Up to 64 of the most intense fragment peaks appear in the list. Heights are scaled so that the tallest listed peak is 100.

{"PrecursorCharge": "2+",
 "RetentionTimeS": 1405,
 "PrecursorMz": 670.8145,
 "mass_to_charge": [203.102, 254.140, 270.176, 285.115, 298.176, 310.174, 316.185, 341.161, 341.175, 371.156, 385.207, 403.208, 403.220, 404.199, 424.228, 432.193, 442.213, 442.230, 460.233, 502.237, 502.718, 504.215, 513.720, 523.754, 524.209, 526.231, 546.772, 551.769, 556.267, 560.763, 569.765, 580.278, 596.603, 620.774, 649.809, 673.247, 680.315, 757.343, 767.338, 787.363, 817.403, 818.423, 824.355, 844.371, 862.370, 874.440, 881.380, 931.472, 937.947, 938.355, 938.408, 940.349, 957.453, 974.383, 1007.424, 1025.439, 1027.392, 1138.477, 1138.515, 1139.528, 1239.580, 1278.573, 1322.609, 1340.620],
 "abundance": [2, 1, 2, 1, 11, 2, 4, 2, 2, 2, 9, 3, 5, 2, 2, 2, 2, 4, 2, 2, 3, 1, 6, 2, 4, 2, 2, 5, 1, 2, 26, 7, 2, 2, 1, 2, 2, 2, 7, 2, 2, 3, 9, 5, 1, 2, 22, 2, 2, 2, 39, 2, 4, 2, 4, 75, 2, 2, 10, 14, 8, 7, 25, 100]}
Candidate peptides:
1. TTISGGGSRGGGGGGY (99%)
Modified residues: none; Formula: C53H85N19O22; Matched intensity: 76%; Cleavages seen: 13 of 15; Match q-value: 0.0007; Peptide ends: one end was not made by the enzyme
Labelled peaks:
1340.620: prec
1025.439: y13
938.408: y12
569.765: y14^2+
881.380: y11
298.176: b3-H2O
1138.515: y14
824.355: y10
385.207: b4-H2O
1239.580: y15
767.338: y9
580.278: b15^2+
403.220: b4
551.769: b14^2+
442.230: b5-H2O
1007.424: y13-H2O
316.185: b3
524.209: y7
432.193: y11-H2O^2+
680.315: y8
874.440: b10
560.763: y14-H2O^2+
460.233: b5
817.403: b9
203.102: b2
931.472: b11
504.215: y13-H2O^2+
556.267: b7-H2O

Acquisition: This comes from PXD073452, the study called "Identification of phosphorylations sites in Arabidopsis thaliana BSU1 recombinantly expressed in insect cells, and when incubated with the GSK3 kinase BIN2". The sample comes from Arabidopsis thaliana. Proteolytic enzyme: chymotrypsin.